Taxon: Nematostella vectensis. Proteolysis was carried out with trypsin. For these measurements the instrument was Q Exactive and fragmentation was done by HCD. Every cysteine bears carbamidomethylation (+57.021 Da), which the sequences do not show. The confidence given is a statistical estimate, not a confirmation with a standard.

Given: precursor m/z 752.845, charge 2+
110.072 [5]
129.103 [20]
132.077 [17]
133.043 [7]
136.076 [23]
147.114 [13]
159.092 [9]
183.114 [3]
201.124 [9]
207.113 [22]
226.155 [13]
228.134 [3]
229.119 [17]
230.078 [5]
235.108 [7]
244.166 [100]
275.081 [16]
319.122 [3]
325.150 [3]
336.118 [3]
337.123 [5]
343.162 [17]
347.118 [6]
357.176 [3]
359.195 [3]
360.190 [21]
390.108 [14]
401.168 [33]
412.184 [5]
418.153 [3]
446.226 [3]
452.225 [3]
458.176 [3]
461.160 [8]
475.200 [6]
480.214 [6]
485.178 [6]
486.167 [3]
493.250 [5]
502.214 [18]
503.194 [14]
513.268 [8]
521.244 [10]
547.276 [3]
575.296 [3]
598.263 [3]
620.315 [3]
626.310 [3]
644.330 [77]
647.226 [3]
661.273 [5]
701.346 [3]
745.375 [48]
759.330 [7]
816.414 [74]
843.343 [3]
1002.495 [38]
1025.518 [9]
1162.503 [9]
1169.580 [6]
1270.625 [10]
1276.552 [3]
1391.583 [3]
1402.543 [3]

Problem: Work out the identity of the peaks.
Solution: 147.114 -> y1, 244.166 -> y2, 359.195 -> y3, 446.226 -> y4, 547.276 -> y5, 644.330 -> y6, 745.375 -> y7, 816.414 -> y8, 1002.495 -> y9, 1276.552 -> y11, 1391.583 -> y12, 229.119 -> b2, 343.162 -> b3, 503.194 -> b4, 129.103 -> y1-H2O, 226.155 -> y2-H2O, 626.310 -> y6-H2O, 325.150 -> b3-H2O, 485.178 -> b4-H2O, 486.167 -> b4-NH3, 843.343 -> b7-H2O, 201.124 -> a2, 475.200 -> a4, 230.078 -> int(DN), 275.081 -> int(NC), 319.122 -> int(CW-CO), 347.118 -> int(CW), 390.108 -> int(DNC), 401.168 -> int(PTSD), 418.153 -> int(CWA), 461.160 -> int(NCW), 133.043 -> immonium C(cam), 159.092 -> immonium W

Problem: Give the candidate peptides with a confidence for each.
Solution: IDNCWATPTSDPK
ID confidence: almost certain, 99%

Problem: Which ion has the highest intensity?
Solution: The peak at m/z 244.166 belongs to y2, i.e. the last 2 residues (PK), charge 1+.

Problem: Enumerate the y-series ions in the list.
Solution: y1, y2, y3, y4, y5, y6, y7, y8, y9, y11 and y12.